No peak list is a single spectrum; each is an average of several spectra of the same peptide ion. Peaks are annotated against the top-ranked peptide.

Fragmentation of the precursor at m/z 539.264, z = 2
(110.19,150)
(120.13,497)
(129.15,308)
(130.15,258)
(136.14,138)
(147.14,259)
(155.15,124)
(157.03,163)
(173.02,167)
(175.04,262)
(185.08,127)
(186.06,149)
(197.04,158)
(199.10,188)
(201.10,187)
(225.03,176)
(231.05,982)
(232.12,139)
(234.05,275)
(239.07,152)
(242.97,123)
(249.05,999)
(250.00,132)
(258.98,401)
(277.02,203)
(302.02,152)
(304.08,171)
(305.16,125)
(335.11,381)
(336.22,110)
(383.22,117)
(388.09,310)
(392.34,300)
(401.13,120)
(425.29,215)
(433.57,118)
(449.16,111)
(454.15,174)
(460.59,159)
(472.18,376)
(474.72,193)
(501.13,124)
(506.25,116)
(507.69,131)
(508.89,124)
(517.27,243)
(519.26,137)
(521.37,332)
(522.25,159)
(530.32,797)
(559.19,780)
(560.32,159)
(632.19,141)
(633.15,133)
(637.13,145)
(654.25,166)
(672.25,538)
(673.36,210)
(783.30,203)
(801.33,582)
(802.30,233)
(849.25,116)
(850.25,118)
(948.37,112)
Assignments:
* 120.13 = imm. F
* 147.14 = y1
* 234.05 = y2
* 249.05 = a2
* 258.98 = b2-H2O
* 277.02 = b2
* 335.11 = y3
* 388.09 = b3-H2O
* 401.13 = y7(2+)
* 454.15 = y4-H2O
* 472.18 = y4
* 474.72 = y8(2+)
* 501.13 = b4-H2O
* 519.26 = b4
* 530.32 = parent-H2O(2+)
* 559.19 = y5
* 560.32 = y5 iso1
* 654.25 = y6-H2O
* 672.25 = y6
* 673.36 = y6 iso1
* 783.30 = y7-H2O
* 801.33 = y7
* 802.30 = y7 iso1
* 948.37 = y8
Proposed peptides: {"EFELSHTSK": "99%"}
Modified residues: none
Explained intensity: 53%
Order not fixed by the main ion series: none

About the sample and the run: The sample under study is from Zea mays. Acquired with HCD fragmentation. Fragments were measured at unit resolution, so match them within 0.5 m/z.